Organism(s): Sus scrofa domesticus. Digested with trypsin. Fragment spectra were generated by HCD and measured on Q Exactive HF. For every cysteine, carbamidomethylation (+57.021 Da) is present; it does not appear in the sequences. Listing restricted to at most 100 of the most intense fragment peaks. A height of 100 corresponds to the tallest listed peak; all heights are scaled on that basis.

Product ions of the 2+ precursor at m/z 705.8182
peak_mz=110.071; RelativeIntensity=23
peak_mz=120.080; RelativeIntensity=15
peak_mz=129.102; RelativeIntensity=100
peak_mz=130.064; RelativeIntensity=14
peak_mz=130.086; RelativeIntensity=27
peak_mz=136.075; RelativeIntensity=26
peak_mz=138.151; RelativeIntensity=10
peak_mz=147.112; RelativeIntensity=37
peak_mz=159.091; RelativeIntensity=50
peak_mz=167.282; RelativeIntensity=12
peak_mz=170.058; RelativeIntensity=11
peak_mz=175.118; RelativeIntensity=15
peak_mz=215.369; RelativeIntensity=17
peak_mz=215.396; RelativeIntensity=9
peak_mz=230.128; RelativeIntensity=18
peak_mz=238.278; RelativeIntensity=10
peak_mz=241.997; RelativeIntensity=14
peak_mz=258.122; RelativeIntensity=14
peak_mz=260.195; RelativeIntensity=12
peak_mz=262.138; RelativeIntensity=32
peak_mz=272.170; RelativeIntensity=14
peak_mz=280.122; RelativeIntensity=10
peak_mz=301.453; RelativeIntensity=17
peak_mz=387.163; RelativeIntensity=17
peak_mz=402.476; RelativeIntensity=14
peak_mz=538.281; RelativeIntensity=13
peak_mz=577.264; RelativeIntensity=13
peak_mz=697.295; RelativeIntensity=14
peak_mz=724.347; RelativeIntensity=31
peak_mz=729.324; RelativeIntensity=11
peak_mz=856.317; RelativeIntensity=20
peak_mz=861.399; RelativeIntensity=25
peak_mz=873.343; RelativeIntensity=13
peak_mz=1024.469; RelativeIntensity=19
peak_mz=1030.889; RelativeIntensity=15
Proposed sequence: WAEYHADIYDK (99%)
PTMs: none
Calculated mass: 1409.6252 Da
Explained intensity: 64%
Backbone bonds with an ion: 7 of 10
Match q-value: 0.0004
Precursor neutral mass: 1409.622 Da
Order not fixed by the main ion series: W1-A2, A6-D7, I8-Y9
Ions assigned: y1 = 147.112; y2 = 262.138; y4 = 538.281; y6 = 724.347; y7 = 861.399; y8 = 1024.469; y9²⁺ = 577.264; b2 = 258.122; b3 = 387.163; b7 = 873.343; y1-H2O = 129.102; y1-NH3 = 130.086; a2 = 230.128; immonium H = 110.071; immonium Y = 136.075; immonium W = 159.091